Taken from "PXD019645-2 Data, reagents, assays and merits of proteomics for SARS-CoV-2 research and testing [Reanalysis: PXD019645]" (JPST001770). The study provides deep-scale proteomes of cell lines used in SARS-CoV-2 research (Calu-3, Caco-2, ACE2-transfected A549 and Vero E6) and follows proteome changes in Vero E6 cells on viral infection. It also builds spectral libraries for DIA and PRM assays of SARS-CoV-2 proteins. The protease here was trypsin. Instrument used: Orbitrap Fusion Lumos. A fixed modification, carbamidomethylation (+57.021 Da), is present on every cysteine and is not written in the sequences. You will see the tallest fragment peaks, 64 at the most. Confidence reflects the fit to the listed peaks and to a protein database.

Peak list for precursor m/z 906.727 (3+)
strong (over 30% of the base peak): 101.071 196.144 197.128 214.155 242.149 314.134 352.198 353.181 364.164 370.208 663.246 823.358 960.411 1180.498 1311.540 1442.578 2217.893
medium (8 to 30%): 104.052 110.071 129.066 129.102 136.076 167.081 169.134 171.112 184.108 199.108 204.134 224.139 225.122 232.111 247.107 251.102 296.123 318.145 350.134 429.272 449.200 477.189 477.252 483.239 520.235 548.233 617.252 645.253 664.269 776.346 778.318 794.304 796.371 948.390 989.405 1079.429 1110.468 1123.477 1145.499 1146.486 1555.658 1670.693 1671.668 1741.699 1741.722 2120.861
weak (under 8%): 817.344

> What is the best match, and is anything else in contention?
QIQMPTDYADIMMGYHCWLCGK
Confidence in the match: 99%

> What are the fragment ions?
101.071 a1, 104.052 immonium M, 110.071 immonium H, 129.102 y1-18, 136.076 immonium Y, 171.112 PT-28 internal, 199.108 PT internal, 204.134 y2, 214.155 a2, 224.139 b2-18, 225.122 b2-17, 242.149 b2, 296.123 PTD-18 internal, 314.134 PTD internal, 350.134 DYA internal, 352.198 b3-18, 353.181 b3-17, 364.164 y3, 370.208 b3, 477.252 y4, 483.239 b4-18, 548.233 PTDYA internal, 796.371 b7-18, 823.358 y6, 960.411 y7, 1123.477 y8, 1145.499 b10-18, 1146.486 b10-17, 1180.498 y9, 1311.540 y10, 1442.578 y11, 1555.658 y12, 1670.693 y13, 1741.722 y14, 2120.861 y17, 2217.893 y18

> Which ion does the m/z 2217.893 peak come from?
m/z 2217.893 is y18: the last 18 residues (PTDYADIMMGYHCWLCGK), charge 1+.

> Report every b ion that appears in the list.
b2 and b3.

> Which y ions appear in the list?
y2, y3, y4, y6, y7, y8, y9, y10, y11, y12, y13, y14, y17 and y18.

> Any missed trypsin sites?
No site was missed.